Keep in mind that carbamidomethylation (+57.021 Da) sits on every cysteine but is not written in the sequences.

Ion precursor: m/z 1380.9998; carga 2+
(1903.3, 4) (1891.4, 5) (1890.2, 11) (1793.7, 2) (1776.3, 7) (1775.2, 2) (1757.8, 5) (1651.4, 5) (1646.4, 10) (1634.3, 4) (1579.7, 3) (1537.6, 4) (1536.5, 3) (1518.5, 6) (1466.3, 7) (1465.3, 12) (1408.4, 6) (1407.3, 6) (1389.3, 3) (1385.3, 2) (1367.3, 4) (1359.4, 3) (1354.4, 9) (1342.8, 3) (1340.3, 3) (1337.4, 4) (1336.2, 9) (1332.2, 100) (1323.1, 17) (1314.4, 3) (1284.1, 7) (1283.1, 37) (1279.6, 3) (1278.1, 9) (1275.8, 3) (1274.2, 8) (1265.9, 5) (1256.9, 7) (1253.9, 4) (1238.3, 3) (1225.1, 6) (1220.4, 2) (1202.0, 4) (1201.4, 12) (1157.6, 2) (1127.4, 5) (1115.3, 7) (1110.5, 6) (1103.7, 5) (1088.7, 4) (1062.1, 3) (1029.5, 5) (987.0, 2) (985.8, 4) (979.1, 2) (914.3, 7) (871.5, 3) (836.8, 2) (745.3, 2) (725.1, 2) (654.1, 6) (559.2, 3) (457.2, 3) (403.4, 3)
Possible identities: {"TEEAGALAQDEYEEDS[Phospho]S[Phospho]DEEDIR": "very strong"}
PTMs: phosphorylation on S16 and phosphorylation on S17
Elemental formula: C104H159N27O57P2
Calculated mass: 2759.9848 Da
Bond coverage: 9 of 22
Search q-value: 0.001
From protein: Ribosome biogenesis protein BOP1 (Bop1, P97452)
Taxon: Mus musculus
Observed mass: 2759.985 Da
Residues whose order the peaks leave open: T1-E2, A4-Q9, S16-R23
Annotated peaks: b7-H2O = 654.1, b8-H2O = 725.1, b11 = 1115.3, y20²⁺ = 1201.4, y9 = 1225.1, y21²⁺ = 1265.9, b12 = 1278.1, precursor-H3PO4²⁺ = 1332.2, y10-H2O = 1336.2, y10 = 1354.4, y11-H3PO4 = 1385.3, b13-H2O = 1389.3, b13 = 1407.3, b13 isotope = 1408.4, y11-H2O = 1465.3, b14-H2O = 1518.5, b14 = 1536.5, b14 isotope = 1537.6, y12 = 1646.4, b15 = 1651.4, y13 = 1775.2, y14 = 1890.2

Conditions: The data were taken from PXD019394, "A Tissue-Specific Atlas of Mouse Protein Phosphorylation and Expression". The origin of the sample is Mus musculus. Digestion of the proteins employed trypsin. Instrument: LTQ Orbitrap, CID. Fragments were measured at unit resolution, so match them within 0.5 m/z.